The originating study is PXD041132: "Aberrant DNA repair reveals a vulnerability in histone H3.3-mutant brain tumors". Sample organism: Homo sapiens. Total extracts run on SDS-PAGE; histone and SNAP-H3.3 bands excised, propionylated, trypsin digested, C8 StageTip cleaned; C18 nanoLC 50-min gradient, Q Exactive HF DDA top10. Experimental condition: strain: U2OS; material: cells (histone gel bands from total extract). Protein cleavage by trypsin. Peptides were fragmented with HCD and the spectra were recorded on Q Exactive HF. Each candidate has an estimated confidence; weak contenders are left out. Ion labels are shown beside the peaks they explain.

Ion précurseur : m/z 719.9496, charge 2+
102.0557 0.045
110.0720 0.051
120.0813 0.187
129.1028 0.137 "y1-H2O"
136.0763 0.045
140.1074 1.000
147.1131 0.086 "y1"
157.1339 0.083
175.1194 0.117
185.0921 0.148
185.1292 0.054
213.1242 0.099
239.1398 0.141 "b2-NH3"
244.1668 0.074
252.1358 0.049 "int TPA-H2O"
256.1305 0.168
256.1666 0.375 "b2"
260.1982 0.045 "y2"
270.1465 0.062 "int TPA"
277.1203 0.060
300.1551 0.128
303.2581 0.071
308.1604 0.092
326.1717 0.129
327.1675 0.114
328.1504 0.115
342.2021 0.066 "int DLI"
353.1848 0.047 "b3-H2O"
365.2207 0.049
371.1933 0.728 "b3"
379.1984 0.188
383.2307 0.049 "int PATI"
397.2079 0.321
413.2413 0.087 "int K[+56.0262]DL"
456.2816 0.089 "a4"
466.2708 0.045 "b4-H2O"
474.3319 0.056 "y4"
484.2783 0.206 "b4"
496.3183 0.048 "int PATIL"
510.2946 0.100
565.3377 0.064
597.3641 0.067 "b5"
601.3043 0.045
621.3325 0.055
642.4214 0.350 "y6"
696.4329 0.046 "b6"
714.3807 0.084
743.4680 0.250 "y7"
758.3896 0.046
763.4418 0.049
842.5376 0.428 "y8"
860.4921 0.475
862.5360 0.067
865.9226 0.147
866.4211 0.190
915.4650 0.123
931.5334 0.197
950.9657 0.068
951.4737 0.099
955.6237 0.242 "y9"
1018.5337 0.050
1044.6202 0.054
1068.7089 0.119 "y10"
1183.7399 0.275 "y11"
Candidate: AK[+56.0262]DLIVTPATILK
Confidence: 90%
Next best: n/a
Modifications: propionylation on K2 | Elemental formula: C67H119N15O19 | Calculated monoisotopic mass: 1437.8807 Da | Explained intensity: 44% | Bond coverage: 9 of 12 | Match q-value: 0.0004 | Organism: Homo sapiens